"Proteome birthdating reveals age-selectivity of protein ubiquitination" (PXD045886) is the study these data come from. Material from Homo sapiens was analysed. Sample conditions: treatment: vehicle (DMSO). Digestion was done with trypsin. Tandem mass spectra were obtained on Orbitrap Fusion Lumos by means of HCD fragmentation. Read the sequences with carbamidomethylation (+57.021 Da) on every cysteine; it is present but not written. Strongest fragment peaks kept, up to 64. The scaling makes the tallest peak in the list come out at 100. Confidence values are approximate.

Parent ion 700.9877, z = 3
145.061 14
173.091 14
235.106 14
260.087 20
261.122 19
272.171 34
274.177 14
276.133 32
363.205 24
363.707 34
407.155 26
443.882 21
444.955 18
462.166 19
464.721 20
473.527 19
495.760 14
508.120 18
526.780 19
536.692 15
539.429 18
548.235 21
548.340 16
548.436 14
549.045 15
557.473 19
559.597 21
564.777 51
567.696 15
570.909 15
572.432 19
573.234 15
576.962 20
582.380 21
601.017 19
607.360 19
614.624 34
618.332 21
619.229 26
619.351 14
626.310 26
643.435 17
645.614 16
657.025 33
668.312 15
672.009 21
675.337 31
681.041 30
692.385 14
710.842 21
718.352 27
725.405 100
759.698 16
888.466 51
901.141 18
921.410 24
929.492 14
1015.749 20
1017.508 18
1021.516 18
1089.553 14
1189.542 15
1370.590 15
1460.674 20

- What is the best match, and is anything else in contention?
  SGDFQMSPYAEYPK[GG]NPR
Probability: 99%

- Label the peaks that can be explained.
  272.171 = y2, 725.405 = y5, 363.205 = y5++, 888.466 = y6, 1017.508 = y7, 626.310 = y9++, 718.352 = y11++, 614.624 = y14+++, 145.061 = b2, 260.087 = b3, 407.155 = b4